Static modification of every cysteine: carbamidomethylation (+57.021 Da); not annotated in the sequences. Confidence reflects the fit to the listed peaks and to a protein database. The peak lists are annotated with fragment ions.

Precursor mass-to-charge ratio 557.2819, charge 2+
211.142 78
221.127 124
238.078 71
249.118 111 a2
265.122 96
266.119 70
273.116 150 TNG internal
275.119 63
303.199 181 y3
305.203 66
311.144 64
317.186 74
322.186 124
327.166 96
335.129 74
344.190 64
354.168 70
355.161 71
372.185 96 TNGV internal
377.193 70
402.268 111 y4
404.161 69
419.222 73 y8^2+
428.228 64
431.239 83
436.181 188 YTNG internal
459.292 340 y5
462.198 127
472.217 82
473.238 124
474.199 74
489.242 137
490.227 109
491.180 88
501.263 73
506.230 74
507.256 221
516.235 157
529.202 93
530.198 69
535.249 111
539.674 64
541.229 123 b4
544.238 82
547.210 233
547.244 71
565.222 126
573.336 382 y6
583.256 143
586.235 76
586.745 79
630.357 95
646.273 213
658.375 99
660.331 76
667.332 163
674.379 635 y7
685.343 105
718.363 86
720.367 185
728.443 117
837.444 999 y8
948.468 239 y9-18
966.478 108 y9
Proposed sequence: FEYTNGVVGK - firm
Theoretical neutral mass: 1112.5502 Da; Precursor mass error: -0.9 ppm; Intensity explained: 43%; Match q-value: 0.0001; Order taken from the database: V8-K10

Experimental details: The proteins were cleaved with trypsin. Instrument for these spectra: timsTOF Pro.